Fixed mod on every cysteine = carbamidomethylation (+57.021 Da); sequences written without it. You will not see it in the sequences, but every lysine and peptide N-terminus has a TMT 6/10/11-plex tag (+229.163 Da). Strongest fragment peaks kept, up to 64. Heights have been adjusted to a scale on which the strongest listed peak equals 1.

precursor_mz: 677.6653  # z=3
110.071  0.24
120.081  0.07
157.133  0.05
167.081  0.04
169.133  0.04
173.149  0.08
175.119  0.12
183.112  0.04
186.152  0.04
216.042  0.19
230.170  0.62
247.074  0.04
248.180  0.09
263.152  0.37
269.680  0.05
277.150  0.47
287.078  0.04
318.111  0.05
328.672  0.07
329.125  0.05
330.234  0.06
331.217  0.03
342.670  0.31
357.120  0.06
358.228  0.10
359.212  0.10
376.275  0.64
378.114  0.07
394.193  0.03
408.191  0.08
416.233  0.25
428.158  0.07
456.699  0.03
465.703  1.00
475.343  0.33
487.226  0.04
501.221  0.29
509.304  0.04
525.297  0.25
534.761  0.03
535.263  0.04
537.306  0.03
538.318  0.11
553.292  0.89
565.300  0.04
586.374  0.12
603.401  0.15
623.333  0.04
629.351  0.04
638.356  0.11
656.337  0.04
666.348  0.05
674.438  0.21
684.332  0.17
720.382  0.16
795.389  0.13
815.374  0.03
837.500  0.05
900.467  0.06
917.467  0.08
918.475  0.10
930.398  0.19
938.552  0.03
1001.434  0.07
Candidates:
1. EGHMMDALY(ph)AQVK	99%
Elemental formula: C80[13C]8H142N19[15N]2O27PS2
Theoretical neutral mass: 2029.9772 Da
Intensity explained: 75%
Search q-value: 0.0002
Source protein: Partitioning defective 3 homolog (PARD3, Q8TEW0)
Position in protein: 1119-1131
Measured neutral mass: 2029.974 Da
Order not shown by the fragments: none
What each peak is:
- y1 +K, 376.28
- y2 +V, 475.34
- y3 +Q, 603.40
- y4 +A, 674.44
- y5 +Y(ph), 917.47
- b1 +E, 359.21
- b2 +G, 416.23
- b3 +H, 553.29
- b3++, 277.15
- b4 +M, 684.33
- b4++, 342.67
- b5 +M, 815.37
- b5++, 408.19
- b6 +D, 930.40
- b6++, 465.70
- b7 +A, 1001.43
- b7++, 501.22
- y3-NH3, 586.37
- b6-H2O++, 456.70
- a1, 331.22
- a3, 525.30
- a4, 656.34
- internal MD, 247.07
- internal MDA, 318.11
- internal LY(ph)-CO, 329.13
- internal LY(ph), 357.12
- internal MMD, 378.11
- internal ALY(ph), 428.16
- imm(H), 110.07
- imm(Y(ph)), 216.04
- tag ion, 230.17

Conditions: Organism of origin: Homo sapiens. Sample conditions: strain: HuCCT1; material: biliary tract cancer cells; extract: IMAC phosphopeptide enrichment. The digestion used trypsin. The instrument in this experiment was Q Exactive.